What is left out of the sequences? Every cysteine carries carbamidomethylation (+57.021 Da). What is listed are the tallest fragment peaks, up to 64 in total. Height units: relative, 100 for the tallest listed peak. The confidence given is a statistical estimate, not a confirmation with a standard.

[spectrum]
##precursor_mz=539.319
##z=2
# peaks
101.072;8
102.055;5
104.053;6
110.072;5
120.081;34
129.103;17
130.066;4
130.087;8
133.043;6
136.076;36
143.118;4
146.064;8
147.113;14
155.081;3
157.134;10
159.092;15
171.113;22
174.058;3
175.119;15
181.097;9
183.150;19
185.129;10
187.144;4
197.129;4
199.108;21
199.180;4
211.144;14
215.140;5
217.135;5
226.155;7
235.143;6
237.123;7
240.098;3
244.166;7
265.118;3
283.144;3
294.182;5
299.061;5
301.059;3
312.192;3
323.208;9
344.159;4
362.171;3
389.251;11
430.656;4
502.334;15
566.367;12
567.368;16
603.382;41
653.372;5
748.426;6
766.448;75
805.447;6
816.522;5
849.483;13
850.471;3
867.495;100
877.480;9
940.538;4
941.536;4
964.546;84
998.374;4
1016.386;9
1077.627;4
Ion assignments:
- 136.076: Y immonium
- 171.113: int PT-CO
- 175.119: y_1
- 181.097: int PT-H2O
- 183.150: a_2
- 187.144: int TL-CO
- 197.129: int TL-H2O
- 199.108: int PT
- 211.144: b_2
- 215.140: int TL
- 237.123: int TY-CO
- 265.118: int TY
- 294.182: b_3-H2O
- 312.192: b_3
- 344.159: int PTY-H2O
- 362.171: int PTY
- 389.251: y_3
- 502.334: y_4
- 603.382: y_5
- 766.448: y_6
- 849.483: y_7-H2O
- 850.471: y_7-NH3
- 867.495: y_7
- 964.546: y_8
- 1077.627: precursor
Best match: LPTYTLTLR [very strong, 99%]
Mods: none | Calculated monoisotopic mass: 1076.6230 Da | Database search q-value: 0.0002 | Species: Trypanosoma brucei | Neutral mass: 1076.623 Da | Residues the ladder does not order: T7-L8

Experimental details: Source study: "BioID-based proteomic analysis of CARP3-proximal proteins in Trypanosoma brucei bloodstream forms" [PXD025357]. The analysed material came from Trypanosoma brucei. Experimental condition: material: cells; time: bloodstream form. Cleaved with trypsin. Note that the instrument was Q Exactive. The software merged each recognised isotope cluster into one peak at charge 1.